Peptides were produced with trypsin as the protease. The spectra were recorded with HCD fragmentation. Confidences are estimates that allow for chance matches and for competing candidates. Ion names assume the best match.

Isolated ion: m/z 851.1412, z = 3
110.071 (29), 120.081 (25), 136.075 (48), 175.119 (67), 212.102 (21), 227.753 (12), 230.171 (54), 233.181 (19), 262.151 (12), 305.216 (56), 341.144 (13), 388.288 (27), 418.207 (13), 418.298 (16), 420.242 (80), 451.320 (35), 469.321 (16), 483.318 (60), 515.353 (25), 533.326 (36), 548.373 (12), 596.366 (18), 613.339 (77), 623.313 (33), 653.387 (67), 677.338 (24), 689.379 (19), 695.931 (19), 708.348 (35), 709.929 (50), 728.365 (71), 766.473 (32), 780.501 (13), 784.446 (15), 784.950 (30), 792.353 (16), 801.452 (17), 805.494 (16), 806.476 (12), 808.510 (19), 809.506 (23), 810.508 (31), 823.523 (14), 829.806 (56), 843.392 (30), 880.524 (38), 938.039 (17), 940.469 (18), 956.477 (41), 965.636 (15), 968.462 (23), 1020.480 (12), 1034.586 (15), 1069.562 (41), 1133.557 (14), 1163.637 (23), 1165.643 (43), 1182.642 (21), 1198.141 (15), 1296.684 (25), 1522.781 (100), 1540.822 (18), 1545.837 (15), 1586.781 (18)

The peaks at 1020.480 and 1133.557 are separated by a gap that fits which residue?
Subtraction gives 113.077, which matches the residue mass of leucine or isoleucine (L/I) (113.084).

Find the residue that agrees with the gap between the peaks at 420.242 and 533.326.
The spacing comes out at 113.084. That corresponds to leucine or isoleucine (L/I), residue mass 113.084.

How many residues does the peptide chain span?
Residues: 16.

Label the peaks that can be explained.
  175.119 y1
  677.338 y5
  1020.480 y8
  1133.557 y9
  1586.781 y13
  420.242 b1
  533.326 b2
  965.636 b3
  483.318 b3^2+
  596.366 b5^2+
  653.387 b6^2+
  709.929 b7^2+
  766.473 b8^2+
  880.524 b10^2+
  938.039 b11^2+
  613.339 y5-CH4SO
  728.365 y6-CH4SO
  843.392 y7-CH4SO
  956.477 y8-CH4SO
  1069.562 y9-CH4SO
  1182.642 y10-CH4SO
  1296.684 y11-CH4SO
  1522.781 y13-CH4SO
  829.806 p-CH4SO^3+
  341.144 int(PEN)
  305.216 whole tag

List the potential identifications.
[+304.2071]-DLK[+304.2071]PENILLDDNM[+15.9949]QIR (near certain)

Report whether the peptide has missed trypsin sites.
There are none.

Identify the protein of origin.
Phosphorylase b kinase gamma catalytic chain, liver/testis isoform (PHKG2, P15735), residues 153 to 168.

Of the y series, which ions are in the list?
y1, y5, y8, y9 and y13.

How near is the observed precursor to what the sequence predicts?
m/z (calc) = 851.1397; error = +1.8 ppm.